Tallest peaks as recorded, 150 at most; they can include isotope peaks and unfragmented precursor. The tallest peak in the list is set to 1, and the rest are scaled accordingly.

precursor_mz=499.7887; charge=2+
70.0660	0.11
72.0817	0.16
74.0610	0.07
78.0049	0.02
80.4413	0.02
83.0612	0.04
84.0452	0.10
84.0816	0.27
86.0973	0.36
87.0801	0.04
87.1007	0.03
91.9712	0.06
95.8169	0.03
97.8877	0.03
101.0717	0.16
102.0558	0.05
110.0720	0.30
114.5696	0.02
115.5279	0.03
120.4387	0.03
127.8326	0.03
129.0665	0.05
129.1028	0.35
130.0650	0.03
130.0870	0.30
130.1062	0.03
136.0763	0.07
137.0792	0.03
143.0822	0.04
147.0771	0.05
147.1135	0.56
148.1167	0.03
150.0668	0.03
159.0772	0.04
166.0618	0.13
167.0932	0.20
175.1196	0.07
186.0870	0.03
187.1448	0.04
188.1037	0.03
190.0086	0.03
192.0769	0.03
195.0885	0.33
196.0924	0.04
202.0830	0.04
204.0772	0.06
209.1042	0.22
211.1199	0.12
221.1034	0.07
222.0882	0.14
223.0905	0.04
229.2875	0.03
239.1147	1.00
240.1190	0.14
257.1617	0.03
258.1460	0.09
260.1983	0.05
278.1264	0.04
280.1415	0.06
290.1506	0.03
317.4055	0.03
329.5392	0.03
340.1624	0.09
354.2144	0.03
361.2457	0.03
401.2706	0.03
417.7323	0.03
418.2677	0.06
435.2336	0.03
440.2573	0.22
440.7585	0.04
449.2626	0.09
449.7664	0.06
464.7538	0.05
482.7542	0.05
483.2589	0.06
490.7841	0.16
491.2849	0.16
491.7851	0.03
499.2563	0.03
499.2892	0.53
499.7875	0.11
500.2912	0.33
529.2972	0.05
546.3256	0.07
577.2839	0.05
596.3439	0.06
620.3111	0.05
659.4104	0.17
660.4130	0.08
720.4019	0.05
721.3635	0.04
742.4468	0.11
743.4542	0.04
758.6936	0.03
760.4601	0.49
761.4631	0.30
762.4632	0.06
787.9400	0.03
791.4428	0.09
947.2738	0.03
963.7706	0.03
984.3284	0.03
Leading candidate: THTIQGTIK
P(correct): 0.99
PTMs: none; Molecular formula: C43H75N13O14; Calculated mass: 997.5556 Da; Error: +7.2 ppm; Protein's organism: Homo sapiens; Neutral mass: 997.563 Da; Residues the ladder does not order: none
Ions assigned: 74.0610 a1; 84.0452 immonium Q-NH3; 84.0816 immonium K-NH3; 86.0973 immonium L/I; 87.1007 immonium L/I isotope; 101.0717 immonium Q; 110.0720 immonium H; 129.1028 y1-H2O; 130.0870 y1-NH3; 130.1062 y1-H2O isotope; 147.1135 y1; 148.1167 y1 isotope; 159.0772 int. GT; 186.0870 int. QG; 211.1199 a2; 221.1034 b2-H2O; 239.1147 b2; 240.1190 b2 isotope; 260.1983 y2; 340.1624 b3; 361.2457 y3; 417.7323 b8-H2O++; 418.2677 y4; 435.2336 b4-H2O; 440.2573 y8-H2O++; 440.7585 y8-H2O++ isotope; 449.2626 y8++; 449.7664 y8++ isotope; 490.7841 precursor-H2O++; 491.2849 precursor-H2O++ isotope; 491.7851 precursor-H2O++ 2nd isotope; 499.7875 precursor++; 529.2972 y5-NH3; 546.3256 y5; 620.3111 b6-H2O; 659.4104 y6; 660.4130 y6 isotope; 721.3635 b7-H2O; 742.4468 y7-H2O; 743.4542 y7-H2O isotope; 760.4601 y7; 761.4631 y7 isotope; 762.4632 y7 2nd isotope

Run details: The sample was sourced from Homo sapiens. Sample conditions: strain: U2OS Flp-In/T-REx; material: cells, chromatin-enriched fraction; treatment: UV-C irradiation; dose: 20 J/m2; time: 1 h after UV; medium: DMEM with 10% fetal bovine serum. Protease for the digest: trypsin. Which instrument and fragmentation? Q Exactive and HCD.